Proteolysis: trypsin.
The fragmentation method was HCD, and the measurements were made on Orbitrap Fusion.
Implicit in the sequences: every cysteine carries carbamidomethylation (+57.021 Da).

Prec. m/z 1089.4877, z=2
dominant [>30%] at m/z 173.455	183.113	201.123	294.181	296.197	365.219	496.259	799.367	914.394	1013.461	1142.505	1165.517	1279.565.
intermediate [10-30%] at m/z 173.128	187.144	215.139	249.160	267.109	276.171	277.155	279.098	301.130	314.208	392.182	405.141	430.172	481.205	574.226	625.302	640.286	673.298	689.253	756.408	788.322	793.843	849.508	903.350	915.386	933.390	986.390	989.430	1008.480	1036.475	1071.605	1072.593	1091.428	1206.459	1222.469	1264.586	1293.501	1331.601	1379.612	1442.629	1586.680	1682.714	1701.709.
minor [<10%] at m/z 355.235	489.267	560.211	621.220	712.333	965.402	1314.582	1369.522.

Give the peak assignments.
y2 +FK (294.18), y3 +A (365.22), y4 +M (496.26), y5 +E (625.30), y6 +S (712.33), y7 +S (799.37), y8 +D (914.39), y9 +V (1013.46), y10 +E (1142.51), y11 +H (1279.57), y11²⁺ (640.29), y12 +Y (1442.63), y14 +GS (1586.68), y14²⁺ (793.84), y15 +D (1701.71), y17²⁺ +LY (989.43), b2 +VT (201.12), b3 +L (314.21), b9 (1036.48), b10 +E (1165.52), b11 +V (1264.59), b12 +D (1379.61), b15 +SSE (1682.71), y2-H2O (276.17), y2-NH3 (277.16), b2-H2O (183.11), b3-H2O (296.20), a2 (173.13), a9 (1008.48), int. TL-CO (187.14), int. TL (215.14), int. HE (267.11), int. YD (279.10), int. YH (301.13), int. LYD (392.18), int. YHE (430.17), int. HEVD (481.21)

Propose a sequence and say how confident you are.
VTLYDGSYHEVDSSEMAFK (prob. 99%)

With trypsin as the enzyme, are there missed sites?
No site was missed.

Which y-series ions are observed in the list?
y2, y3, y4, y5, y6, y7, y8, y9, y10, y11, y12, y14, y15 and y17.

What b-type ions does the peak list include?
b2, b3, b9, b10, b11, b12 and b15.

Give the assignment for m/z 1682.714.
m/z 1682.714 corresponds to b15, i.e. the first 15 residues (VTLYDGSYHEVDSSE), charge 1+.